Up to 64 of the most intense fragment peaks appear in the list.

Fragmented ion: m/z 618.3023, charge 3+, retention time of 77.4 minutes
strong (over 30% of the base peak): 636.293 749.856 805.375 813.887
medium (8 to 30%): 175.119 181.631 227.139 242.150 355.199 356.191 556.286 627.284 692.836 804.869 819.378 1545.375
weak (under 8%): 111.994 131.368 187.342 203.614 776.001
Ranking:
- (ac)-ALQNIGASNRDDAFYR 90%
PTMs: acetylation on the N-terminus; Formula: C79H121N25O27; Monoisotopic mass: 1851.8864 Da; Mass error: -0.7 ppm; Matched intensity: 83%; Cleavages seen: 6 of 15; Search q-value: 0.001; Precursor neutral mass: 1851.885 Da; Order not shown by the fragments: A1-L2, G6-D12, A13-Y15
Fragment matches:
ion	m/z
y1	175.119
b2	227.139
int(LQ)	242.150
b3	355.199
int(LQN)	356.191
y4	556.286
y11-H2O²⁺	627.284
y11²⁺	636.293
y12²⁺	692.836
y13²⁺	749.856
y14-H2O²⁺	804.869
y14-NH3²⁺	805.375
y14²⁺	813.887

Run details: Organism(s): Arabidopsis thaliana. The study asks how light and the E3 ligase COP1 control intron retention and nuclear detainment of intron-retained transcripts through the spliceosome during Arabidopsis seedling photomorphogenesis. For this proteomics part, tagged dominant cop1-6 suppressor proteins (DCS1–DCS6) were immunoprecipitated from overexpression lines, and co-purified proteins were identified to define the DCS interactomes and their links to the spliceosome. Conditions of this sample: genotype: DCS3 overexpression (HA tag); treatment: immunoprecipitation bait DCS3 (HA tag). Peptides were generated by digestion with trypsin. Fragment spectra were generated by HCD and measured on Orbitrap Fusion.